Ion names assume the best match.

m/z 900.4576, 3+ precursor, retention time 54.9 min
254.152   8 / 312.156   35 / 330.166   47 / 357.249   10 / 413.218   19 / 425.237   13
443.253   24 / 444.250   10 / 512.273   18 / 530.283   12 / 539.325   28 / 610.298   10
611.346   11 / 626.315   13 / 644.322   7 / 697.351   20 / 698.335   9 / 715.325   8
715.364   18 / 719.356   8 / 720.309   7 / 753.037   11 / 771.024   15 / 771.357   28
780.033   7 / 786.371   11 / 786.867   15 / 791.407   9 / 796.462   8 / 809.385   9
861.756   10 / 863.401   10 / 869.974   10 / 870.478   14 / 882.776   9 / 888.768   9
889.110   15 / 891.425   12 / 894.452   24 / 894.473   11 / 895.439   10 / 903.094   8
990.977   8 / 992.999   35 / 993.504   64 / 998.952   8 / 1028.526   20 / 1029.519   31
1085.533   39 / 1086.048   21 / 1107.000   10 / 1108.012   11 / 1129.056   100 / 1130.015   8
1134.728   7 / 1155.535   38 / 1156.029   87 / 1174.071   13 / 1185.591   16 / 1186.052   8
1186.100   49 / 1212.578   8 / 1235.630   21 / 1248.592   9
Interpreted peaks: y20^2+ 1129.056; y17^2+ iso1 993.504; b3 330.166; y19^2+ 1085.533; b3-H2O 312.156; y17^2+ 992.999; y9^2+ 539.325; parent-H2O^3+ 894.452; b4 443.253; b20-NH3^2+ 1086.048; b7-H2O 697.351; y18^2+ 1028.526; y3 413.218; b7 715.364; y4 512.273; y21^2+ 1185.591; b6-H2O 626.315; b4-H2O 425.237; b5 530.283; y5 611.346; b7-NH3 698.335; y6 796.462; b6 644.322
Peptide: ETVLSNASC(+57.02)TTNC(+57.02)LAPLAK(+57.02)VVHEK, probability 40%
Precursor neutral mass: 2698.351 Da

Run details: Biological source: Adineta vaga. Sample conditions: material: whole animal soluble protein extract. Proteolytic enzyme: trypsin. Instrument: timsTOF Pro.